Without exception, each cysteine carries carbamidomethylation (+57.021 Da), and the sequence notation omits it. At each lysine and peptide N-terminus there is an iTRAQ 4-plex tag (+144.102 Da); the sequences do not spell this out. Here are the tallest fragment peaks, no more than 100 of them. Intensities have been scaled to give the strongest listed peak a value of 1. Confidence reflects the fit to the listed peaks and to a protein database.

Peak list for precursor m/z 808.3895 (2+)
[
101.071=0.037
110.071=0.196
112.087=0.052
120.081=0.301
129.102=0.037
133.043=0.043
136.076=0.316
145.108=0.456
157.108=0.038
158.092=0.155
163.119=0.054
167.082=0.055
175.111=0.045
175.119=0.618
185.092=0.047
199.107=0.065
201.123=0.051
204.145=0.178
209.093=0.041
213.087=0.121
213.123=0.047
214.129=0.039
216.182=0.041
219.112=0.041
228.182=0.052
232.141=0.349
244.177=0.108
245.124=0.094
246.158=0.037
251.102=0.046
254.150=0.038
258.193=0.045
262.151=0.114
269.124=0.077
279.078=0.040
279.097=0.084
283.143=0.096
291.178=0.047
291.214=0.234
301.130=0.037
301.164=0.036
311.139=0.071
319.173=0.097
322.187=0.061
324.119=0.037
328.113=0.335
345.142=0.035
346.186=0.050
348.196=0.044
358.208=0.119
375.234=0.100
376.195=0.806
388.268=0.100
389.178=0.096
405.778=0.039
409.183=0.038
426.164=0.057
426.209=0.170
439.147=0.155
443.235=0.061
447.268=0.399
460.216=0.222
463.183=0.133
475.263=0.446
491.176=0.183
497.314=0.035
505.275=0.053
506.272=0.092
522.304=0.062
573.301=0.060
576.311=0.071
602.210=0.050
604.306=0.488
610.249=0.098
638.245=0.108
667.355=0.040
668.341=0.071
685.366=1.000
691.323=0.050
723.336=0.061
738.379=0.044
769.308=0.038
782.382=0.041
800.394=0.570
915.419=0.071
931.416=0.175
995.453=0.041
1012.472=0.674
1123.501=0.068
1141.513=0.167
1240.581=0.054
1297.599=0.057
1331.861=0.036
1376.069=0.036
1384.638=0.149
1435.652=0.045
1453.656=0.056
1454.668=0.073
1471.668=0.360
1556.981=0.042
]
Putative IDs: {"SSGVEPDDYFLSR": "confident"}
Modified residues: only the fixed ones
Monoisotopic mass: 1614.7648 Da
Precursor error: -0.2 ppm
Cleavages seen: 12 of 12
Protein: Nuclease EXOG, mitochondrial (Exog, Q8C163)
Protein positions: 334-346
Species: Mus musculus
Neutral mass: 1614.764 Da
Peak assignments:
* 175.119 = y1
* 262.151 = y2
* 375.234 = y3
* 522.304 = y4
* 685.366 = y5
* 800.394 = y6
* 915.419 = y7
* 1012.472 = y8
* 1141.513 = y9
* 1240.581 = y10
* 1297.599 = y11
* 1384.638 = y12
* 232.141 = b1
* 319.173 = b2
* 376.195 = b3
* 475.263 = b4
* 604.306 = b5
* 931.416 = b8
* 157.108 = y1-H2O
* 158.092 = y1-NH3
* 245.124 = y2-NH3
* 358.208 = y3-NH3
* 505.275 = y4-NH3
* 667.355 = y5-H2O
* 668.341 = y5-NH3
* 782.382 = y6-H2O
* 995.453 = y8-NH3
* 1123.501 = y9-H2O
* 301.164 = b2-H2O
* 204.145 = a1
* 291.178 = a2
* 348.196 = a3
* 447.268 = a4
* 576.311 = a5
* 185.092 = PD-CO internal
* 201.123 = LS internal
* 213.087 = PD internal
* 251.102 = DY-CO internal
* 279.097 = DY internal
* 283.143 = YF-CO internal
* 311.139 = YF internal
* 328.113 = PDD internal
* 426.164 = DYF internal
* 491.176 = PDDY internal
* 638.245 = PDDYF internal
* 112.087 = immonium R-NH3
* 120.081 = immonium F
* 136.076 = immonium Y
* 145.108 = intact tag

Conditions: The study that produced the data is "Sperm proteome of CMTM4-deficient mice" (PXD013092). Sample origin: Mus musculus. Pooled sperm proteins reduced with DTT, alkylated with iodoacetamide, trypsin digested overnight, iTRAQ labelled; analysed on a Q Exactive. Sample details: material: sperm; itraq mix: Cmtm4 knockout and wild type. Proteins were proteolysed with trypsin. The spectra were recorded on Q Exactive.